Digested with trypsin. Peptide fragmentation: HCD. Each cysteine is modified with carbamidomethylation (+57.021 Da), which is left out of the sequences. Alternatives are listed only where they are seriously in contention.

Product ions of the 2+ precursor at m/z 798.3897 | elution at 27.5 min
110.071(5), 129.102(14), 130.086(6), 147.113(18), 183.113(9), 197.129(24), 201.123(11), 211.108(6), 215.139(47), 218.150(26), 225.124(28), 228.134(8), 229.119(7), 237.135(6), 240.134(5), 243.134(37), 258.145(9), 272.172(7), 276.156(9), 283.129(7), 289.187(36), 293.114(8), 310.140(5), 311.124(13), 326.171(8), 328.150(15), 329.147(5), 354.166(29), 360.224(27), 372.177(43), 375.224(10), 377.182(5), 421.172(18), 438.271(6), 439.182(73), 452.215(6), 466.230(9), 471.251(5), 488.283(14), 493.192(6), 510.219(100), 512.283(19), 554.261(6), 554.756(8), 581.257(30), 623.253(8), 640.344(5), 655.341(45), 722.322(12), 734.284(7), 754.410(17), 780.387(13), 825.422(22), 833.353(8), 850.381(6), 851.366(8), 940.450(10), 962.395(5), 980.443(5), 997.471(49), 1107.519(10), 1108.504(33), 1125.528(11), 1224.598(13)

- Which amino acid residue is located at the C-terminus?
  Lysine (K)

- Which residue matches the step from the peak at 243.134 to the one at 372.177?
  Here the gap is 129.043, a match for glutamate (E) with its residue mass of 129.043.

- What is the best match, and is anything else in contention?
  1. ELEVQGN[+0.9840]GQQHVEK: very strong

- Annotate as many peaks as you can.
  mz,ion
147.113,y1
276.156,y2
375.224,y3
512.283,y4
640.344,y5
825.422,y7
940.450,y8
997.471,y9
1125.528,y10
1224.598,y11
243.134,b2
372.177,b3
129.102,y1-H2O
130.086,y1-NH3
258.145,y2-H2O
980.443,y9-NH3
1107.519,y10-H2O
1108.504,y10-NH3
554.261,y10-H2O 2+
554.756,y10-NH3 2+
225.124,b2-H2O
354.166,b3-H2O
215.139,a2
201.123,EV-CO internal
211.108,EV-H2O internal
228.134,VQ internal
229.119,EV internal
237.135,HV internal
110.071,imm(H)

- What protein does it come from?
  Plexin-A2 (PLXNA2, O75051), residues 1337 to 1350.

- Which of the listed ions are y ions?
  y1, y2, y3, y4, y5, y7, y8, y9, y10 and y11.